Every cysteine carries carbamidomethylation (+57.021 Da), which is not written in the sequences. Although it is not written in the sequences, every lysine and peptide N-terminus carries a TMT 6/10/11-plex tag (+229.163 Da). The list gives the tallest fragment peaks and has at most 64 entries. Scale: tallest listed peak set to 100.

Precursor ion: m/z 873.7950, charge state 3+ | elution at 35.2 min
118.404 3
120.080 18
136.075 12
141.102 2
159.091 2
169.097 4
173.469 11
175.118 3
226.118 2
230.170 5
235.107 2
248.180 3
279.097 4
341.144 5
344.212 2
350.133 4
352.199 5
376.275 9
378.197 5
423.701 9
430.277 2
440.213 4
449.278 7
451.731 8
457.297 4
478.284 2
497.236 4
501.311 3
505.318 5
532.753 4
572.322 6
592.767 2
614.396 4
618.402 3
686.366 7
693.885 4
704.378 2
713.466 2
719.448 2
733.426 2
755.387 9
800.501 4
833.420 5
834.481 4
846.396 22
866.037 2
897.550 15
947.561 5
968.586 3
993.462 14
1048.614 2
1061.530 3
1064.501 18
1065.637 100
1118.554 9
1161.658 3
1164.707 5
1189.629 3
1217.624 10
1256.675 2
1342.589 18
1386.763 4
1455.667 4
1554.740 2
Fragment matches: y1 +R 175.118, y4 +AAL 430.277, y5 +A 501.311, y6 +L 614.396, y7 +V 713.466, y8 +S 800.501, y9 +P 897.550, y9(2+) 449.278, y10 +A 968.586, y11 +P 1065.637, y12 +V 1164.707, b1 +N 344.212, b2 +L 457.297, b3 +N(deam) 572.322, b4 +N 686.366, b5 +C 846.396, b6 +F 993.462, b7 +A 1064.501, b9 +YD 1342.589, b10 +L 1455.667, b11 +V 1554.740, y11-NH3 1048.614, int(PA-CO) 141.102, int(PA) 169.097, int(AY) 235.107, int(YD) 279.097, int(AYD) 350.133, imm(F) 120.080, imm(Y) 136.075, cleaved tag 230.170
Call: NLN(deam)NCFAYDLVPAPSVLAAALR
Conf.: 95%
Molecular formula: C115[13C]4H188N29[15N]O34S
Calculated monoisotopic mass: 2618.3729 Da
Intensity explained: 66%
Cleavages seen: 18 of 21
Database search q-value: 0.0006
Order not fixed by the main ion series: Y8-D9, A19-L21

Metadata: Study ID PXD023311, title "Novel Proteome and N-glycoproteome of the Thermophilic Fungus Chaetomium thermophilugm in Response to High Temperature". The specimen is from Thermochaetoides thermophila. Recorded for this sample: strain: CGMCC 3.17990; material: mycelium; medium: CCM medium; time: 3 days growth; temperature: 30, 50 and 55 °C mixed in one TMT set; fraction: 8. enzyme=trypsin. Acquired on Q Exactive Plus with HCD.